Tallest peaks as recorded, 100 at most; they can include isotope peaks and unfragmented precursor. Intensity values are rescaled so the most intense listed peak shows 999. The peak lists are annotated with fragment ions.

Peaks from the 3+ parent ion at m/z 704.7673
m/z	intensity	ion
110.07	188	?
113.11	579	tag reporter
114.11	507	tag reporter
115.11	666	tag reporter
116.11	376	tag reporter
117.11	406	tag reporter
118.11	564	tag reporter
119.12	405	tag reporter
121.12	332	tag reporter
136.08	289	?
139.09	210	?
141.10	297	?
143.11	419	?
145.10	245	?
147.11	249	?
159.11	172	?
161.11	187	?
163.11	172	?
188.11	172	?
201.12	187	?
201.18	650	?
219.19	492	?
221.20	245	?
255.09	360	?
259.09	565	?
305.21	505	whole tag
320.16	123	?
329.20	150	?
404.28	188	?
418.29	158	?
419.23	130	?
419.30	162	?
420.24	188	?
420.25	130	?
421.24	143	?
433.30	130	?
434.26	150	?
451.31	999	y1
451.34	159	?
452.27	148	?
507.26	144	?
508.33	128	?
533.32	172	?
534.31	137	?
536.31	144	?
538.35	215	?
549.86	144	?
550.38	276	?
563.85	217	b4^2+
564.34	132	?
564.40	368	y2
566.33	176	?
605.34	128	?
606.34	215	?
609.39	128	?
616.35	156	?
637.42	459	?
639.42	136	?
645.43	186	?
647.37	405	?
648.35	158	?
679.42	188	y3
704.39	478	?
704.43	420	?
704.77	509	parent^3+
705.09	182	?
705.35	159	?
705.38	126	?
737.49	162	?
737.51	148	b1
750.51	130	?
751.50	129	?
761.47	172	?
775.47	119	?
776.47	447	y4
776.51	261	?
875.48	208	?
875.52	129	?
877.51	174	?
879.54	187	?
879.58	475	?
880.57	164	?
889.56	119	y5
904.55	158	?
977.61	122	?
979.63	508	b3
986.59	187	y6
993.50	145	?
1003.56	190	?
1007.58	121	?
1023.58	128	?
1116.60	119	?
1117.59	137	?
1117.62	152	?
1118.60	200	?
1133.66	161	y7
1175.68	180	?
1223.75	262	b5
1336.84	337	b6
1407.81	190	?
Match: (itraq8)-K(itraq8)IEFPLPDIK(itraq8) 0.99
Mods: an iTRAQ 8-plex tag on the N-terminus, an iTRAQ 8-plex tag on K1 and an iTRAQ 8-plex tag on K10 | Molecular formula: C79[13C]21H166N21[15N]3O24 | Monoisotopic mass: 2111.3122 Da | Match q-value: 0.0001 | Neutral mass: 2111.280 Da | Stretches of unproven order: I2-E3

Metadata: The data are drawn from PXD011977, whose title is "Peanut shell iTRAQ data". The analysed material came from Arachis hypogaea. The sample: run type: fraction series; material: shell; extract: high-pH reversed-phase peptide fraction; itraq channels: mixed treatment conditions. The digestion used trypsin. The experiment used TripleTOF 5600 as its mass spectrometer.